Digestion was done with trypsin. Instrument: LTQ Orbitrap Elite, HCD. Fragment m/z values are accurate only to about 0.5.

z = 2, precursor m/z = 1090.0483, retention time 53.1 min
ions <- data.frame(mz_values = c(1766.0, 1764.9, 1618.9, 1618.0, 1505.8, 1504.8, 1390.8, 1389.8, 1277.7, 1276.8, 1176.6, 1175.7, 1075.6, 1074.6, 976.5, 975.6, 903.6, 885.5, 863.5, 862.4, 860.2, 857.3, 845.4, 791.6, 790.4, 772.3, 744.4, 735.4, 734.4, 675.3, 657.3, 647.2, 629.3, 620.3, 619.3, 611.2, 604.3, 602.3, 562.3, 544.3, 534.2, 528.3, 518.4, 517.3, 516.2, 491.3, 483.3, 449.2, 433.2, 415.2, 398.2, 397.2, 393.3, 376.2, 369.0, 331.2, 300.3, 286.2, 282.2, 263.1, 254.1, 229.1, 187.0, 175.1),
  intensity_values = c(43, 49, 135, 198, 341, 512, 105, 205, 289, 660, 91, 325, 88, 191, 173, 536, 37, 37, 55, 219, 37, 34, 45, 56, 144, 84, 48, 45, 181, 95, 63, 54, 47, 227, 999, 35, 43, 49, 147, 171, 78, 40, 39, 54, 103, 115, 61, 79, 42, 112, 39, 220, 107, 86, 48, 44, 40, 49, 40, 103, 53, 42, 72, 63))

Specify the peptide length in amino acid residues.
Peptide length = 19 residues.

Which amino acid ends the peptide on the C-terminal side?
Residue: arginine (R).

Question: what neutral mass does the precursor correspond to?
Result 2178.082 Da; calc: (m/z − 1.00728) × 2.

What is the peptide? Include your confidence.
EGIDFIDITTVLQDPEAFR
Match probability: 99%
Next best: none

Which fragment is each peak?
y1 (175.1); b2 (187.0); b3-H2O (282.2); b3 (300.3); y3-NH3 (376.2); y3 (393.3); b4-H2O (397.2); b4 (415.2); a5 (534.2); b5-H2O (544.3); b5 (562.3); y5-NH3 (602.3); y5 (619.3); y5 isotope (620.3); b6-H2O (657.3); b6 (675.3); y6 (734.4); y6 isotope (735.4); b7-H2O (772.3); b7 (790.4); b7 isotope (791.6); y7-NH3 (845.4); y7 (862.4); y7 isotope (863.5); b8-H2O (885.5); b8 (903.6); y8 (975.6); y8 isotope (976.5); y9 (1074.6); y9 isotope (1075.6); y10 (1175.7); y10 isotope (1176.6); y11 (1276.8); y11 isotope (1277.7); y12 (1389.8); y12 isotope (1390.8); y13 (1504.8); y13 isotope (1505.8); y14 (1618.0); y14 isotope (1618.9); y15 (1764.9); y15 isotope (1766.0)

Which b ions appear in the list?
b2, b3, b4, b5, b6, b7 and b8.